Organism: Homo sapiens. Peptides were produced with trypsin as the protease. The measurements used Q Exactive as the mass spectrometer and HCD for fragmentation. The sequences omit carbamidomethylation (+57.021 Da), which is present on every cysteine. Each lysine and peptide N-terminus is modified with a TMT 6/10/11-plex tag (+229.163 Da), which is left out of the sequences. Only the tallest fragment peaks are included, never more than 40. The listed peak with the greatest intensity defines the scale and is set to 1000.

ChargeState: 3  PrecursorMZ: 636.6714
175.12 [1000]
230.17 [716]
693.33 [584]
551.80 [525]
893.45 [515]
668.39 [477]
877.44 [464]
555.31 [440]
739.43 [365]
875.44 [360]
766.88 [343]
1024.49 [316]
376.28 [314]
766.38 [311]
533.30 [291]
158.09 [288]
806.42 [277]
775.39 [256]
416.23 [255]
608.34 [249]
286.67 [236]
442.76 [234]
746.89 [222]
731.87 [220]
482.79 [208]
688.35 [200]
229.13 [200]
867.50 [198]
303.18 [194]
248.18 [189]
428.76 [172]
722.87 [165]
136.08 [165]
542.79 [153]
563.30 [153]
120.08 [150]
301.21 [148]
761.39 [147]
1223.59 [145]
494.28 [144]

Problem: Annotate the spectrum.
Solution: 158.09 -> y1-NH3, 175.12 -> y1, 229.13 -> y2-NH3, 230.17 -> intact tag, 286.67 -> b3 2+, 301.21 -> b1, 416.23 -> b2, 442.76 -> b6 2+, 533.30 -> y5, 542.79 -> b8-H2O 2+, 551.80 -> b8 2+, 555.31 -> b3-NH3, 608.34 -> b9 2+, 668.39 -> b4-NH3, 688.35 -> b10 2+, 693.33 -> y6, 722.87 -> b11-H2O 2+, 731.87 -> b11 2+, 739.43 -> b5-NH3, 746.89 -> y13 2+, 766.38 -> b12-H2O 2+, 766.88 -> b12-H2O 2+ isotope, 775.39 -> b12 2+, 806.42 -> y7, 875.44 -> y8-H2O, 893.45 -> y8, 1024.49 -> y9, 1223.59 -> y11

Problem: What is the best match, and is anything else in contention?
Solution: ADRLAQMSICSSLAR [very strong]

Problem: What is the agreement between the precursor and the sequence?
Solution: We calculate m/z 636.6713, so the error is +0.2 ppm.